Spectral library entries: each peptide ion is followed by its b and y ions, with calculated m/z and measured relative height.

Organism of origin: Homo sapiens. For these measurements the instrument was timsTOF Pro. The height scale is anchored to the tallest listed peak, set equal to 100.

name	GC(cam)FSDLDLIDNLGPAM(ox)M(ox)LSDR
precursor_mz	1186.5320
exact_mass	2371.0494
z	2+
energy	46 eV
290.146 [60.0] y2
377.178 [29.2] y3
490.262 [19.2] y4
567.187 [27.7] b5
637.297 [16.1] y5
680.271 [64.6] b6
784.333 [30.0] y6
795.298 [38.5] b7
855.370 [23.8] y7
908.382 [83.8] b8
952.423 [32.3] y8
1009.444 [86.9] y9
1021.466 [34.6] b9
1122.528 [100.0] y10
1136.493 [36.2] b10
1236.571 [23.1] y11
1250.536 [23.8] b11
1351.598 [55.4] y12
1363.620 [40.8] b12
1420.641 [29.2] b13
1588.731 [45.4] b15

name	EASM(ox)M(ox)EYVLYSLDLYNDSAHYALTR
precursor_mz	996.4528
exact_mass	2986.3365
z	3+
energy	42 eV
288.119 [76.7] b3
312.179 [77.5] y5^2
380.709 [52.5] y6^2
389.251 [55.8] y3
435.154 [45.8] b4
460.288 [100.0] y4
517.257 [60.9] y9^2
574.278 [24.2] y10^2
582.190 [57.5] b5
623.351 [58.3] y5
655.810 [55.8] y11^2
711.232 [10.8] b6
712.352 [39.2] y12^2
760.410 [62.5] y6
769.865 [55.0] y13^2
826.407 [32.5] y14^2
831.447 [35.0] y7
869.923 [74.2] y15^2
874.296 [28.3] b7
918.479 [9.2] y8
951.455 [50.0] y16^2
973.364 [19.2] b8
1007.997 [51.6] y17^2
1033.506 [40.8] y9
1057.531 [57.5] y18^2
1086.448 [37.5] b9
1139.063 [70.0] y19^2
1147.549 [55.8] y10
1203.584 [25.0] y20^2
1249.512 [36.7] b10
1277.102 [41.7] y21^2
1310.612 [23.3] y11
1394.136 [20.8] y23^2
1538.723 [20.0] y13

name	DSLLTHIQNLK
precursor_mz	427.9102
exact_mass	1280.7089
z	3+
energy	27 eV
260.197 [33.3] y2
374.240 [44.2] y3
376.724 [72.5] y6^2
427.248 [100.0] y7^2
483.790 [64.5] y8^2
502.298 [32.6] y4
540.332 [34.8] y9^2
615.382 [78.3] y5
752.441 [27.5] y6
780.425 [35.5] b7
853.489 [26.1] y7
966.573 [28.3] y8

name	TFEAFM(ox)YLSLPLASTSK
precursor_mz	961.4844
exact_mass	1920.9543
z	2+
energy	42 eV
249.123 [33.0] b2
335.193 [22.8] y3
378.166 [31.5] b3
422.225 [44.9] y4
449.203 [22.1] b4
493.262 [44.9] y5
596.271 [26.8] b5
606.346 [34.4] y6
703.398 [100.0] y7
743.307 [16.3] b6
816.483 [31.2] y8
903.515 [56.2] y9
906.370 [21.4] b7
1016.599 [29.7] y10
1019.454 [19.9] b8
1106.486 [8.0] b9
1179.662 [27.2] y11
1219.570 [3.6] b10
1326.697 [26.4] y12
1473.766 [8.3] y13